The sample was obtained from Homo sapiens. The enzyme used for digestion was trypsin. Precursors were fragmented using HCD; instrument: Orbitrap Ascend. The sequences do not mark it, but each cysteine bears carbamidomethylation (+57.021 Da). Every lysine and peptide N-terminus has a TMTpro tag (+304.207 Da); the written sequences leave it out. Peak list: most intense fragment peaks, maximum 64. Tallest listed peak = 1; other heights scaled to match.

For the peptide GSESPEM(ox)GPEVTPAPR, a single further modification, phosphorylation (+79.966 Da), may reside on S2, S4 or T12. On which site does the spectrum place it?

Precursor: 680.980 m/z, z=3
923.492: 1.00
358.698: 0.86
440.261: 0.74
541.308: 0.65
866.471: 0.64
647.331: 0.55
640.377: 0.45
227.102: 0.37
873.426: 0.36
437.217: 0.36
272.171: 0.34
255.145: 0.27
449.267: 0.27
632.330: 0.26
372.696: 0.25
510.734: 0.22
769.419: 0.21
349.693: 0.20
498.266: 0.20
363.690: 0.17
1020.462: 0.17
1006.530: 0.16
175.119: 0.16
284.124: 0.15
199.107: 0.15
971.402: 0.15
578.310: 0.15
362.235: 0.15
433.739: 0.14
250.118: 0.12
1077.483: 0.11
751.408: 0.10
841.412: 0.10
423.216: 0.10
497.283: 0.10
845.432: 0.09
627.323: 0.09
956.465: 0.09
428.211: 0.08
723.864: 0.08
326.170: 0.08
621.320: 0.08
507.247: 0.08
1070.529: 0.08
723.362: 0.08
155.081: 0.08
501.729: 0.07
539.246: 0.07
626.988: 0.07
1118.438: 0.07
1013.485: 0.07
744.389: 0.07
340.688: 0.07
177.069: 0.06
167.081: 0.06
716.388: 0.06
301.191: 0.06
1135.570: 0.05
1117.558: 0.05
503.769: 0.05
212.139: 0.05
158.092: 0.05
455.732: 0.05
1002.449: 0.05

The ion evidence from b2 at 449.267 and b3 at 578.310 matches a modified S4 and not a modification on S2. y5 at 541.308, y8 at 866.471 and y9 at 923.492 can be matched with the modification on S4, but not with it on T12. S4 bears the modification, and the peptide is GSES(ph)PEM(ox)GPEVTPAPR.

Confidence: firm
Interpreted peaks:
ion	m/z
y9	923.492
y4	440.261
y5	541.308
y8	866.471
b4-H3PO4	647.331
y6	640.377
int(PE)	227.102
b6-H3PO4	873.426
y2	272.171
y2-NH3	255.145
b2	449.267
y7	769.419
b7-H3PO4	1020.462
y10-CH4SO	1006.530
y1	175.119
int(GPE)	284.124
int(TP)	199.107
b6	971.402
b3	578.310
b1	362.235
y8++	433.739
b8-H3PO4	1077.483
y7-H2O	751.408
int(PEV)	326.170
y10	1070.529
int(GP)	155.081
b7	1118.438
b5-H3PO4	744.389
y11-CH4SO	1135.570
y1-NH3	158.092